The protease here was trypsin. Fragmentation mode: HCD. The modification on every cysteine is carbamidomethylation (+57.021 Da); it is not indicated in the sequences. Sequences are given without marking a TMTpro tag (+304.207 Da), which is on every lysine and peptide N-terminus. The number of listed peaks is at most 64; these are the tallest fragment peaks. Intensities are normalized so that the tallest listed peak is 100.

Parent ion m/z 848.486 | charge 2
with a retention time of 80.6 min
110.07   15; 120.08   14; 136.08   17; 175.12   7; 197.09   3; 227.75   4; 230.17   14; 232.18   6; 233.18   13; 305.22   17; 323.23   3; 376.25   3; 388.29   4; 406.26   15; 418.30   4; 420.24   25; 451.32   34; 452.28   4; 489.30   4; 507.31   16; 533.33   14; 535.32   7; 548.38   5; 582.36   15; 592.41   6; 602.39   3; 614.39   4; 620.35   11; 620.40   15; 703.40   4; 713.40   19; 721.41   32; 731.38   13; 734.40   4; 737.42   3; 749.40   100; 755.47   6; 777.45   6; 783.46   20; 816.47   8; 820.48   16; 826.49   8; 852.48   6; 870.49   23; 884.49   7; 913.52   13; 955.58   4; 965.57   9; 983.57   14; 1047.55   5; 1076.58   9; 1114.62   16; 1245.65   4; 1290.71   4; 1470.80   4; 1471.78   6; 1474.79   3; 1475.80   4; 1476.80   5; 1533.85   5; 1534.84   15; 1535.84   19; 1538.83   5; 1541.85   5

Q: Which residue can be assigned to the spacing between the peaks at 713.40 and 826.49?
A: The observed gap, 113.09, agrees with the residue mass of leucine or isoleucine (L/I), 113.08.

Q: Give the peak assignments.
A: 451.32 y1 +K, 582.36 y2 +M, 713.40 y3 +M, 826.49 y4 +L, 913.52 y5 +S, 1076.58 y6 +Y, 1290.71 y8 +TL, 406.26 b1 +T, 507.31 b2 +T, 620.40 b3 +L, 783.46 b4 +Y, 870.49 b5 +S, 983.57 b6 +L, 1114.62 b7 +M, 1245.65 b8 +M, 489.30 b2-H2O, 602.39 b3-H2O, 852.48 b5-H2O, 965.57 b6-H2O, 592.41 a3, 755.47 a4, 955.58 a6, 136.08 Imm-Y, 305.22 intact tag

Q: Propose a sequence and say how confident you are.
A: TTLYSLMMK [almost certain, 99%]